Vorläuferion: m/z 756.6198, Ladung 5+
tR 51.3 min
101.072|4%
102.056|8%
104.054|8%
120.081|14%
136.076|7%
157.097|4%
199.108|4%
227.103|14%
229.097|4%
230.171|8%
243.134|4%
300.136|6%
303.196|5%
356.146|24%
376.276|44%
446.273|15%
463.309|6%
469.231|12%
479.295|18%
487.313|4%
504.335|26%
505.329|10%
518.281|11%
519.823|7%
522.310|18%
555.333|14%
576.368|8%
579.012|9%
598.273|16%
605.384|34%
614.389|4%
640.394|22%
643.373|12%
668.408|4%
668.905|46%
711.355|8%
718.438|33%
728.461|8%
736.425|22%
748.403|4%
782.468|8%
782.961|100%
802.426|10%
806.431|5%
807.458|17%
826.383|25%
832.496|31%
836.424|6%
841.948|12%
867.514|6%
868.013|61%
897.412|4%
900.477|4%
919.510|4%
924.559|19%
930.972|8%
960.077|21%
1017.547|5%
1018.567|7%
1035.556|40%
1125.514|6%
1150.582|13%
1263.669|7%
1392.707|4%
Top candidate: [TMT6plex]-K[TMT6plex]GPAPELQGVEVALAPEELELDPMAMTQK[TMT6plex]
Estimated probability: 99%
PTMs: a TMT 6/10/11-plex tag on the N-terminus, a TMT 6/10/11-plex tag on K1 and a TMT 6/10/11-plex tag on K29
Calculated mass: 3778.0505 Da
Explained intensity: 74%
Bonds covered: 19 of 28
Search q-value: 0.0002
Observed mass: 3778.063 Da
Order not fixed by the main ion series: K1-E6, P16-L19, P23-M24
What each peak is: 101.072 -> imm Q, 102.056 -> imm E, 104.054 -> imm M, 157.097 -> GV internal, 199.108 -> PE-CO internal, 227.103 -> PE internal, 230.171 -> tag ion, 243.134 -> EL internal, 303.196 -> y3++, 356.146 -> PEE internal, 376.276 -> y1, 469.231 -> PEEL internal, 487.313 -> y2-NH3, 504.335 -> y2, 518.281 -> y7++, 519.823 -> b6++, 576.368 -> b7++, 598.273 -> PEELE internal, 605.384 -> y3, 640.394 -> b8++, 668.905 -> b9++, 711.355 -> PEELEL internal, 718.438 -> b10++, 736.425 -> y4, 782.961 -> b11++, 807.458 -> y5, 832.496 -> b12++, 868.013 -> b13++, 924.559 -> b14++, 930.972 -> y14++, 960.077 -> b15++, 1017.547 -> y7-H2O, 1035.556 -> y7, 1150.582 -> y8, 1263.669 -> y9, 1392.707 -> y10

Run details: The sample was taken from Rattus norvegicus. The protease used was trypsin. Fragment spectra were generated by HCD and measured on Q Exactive HF.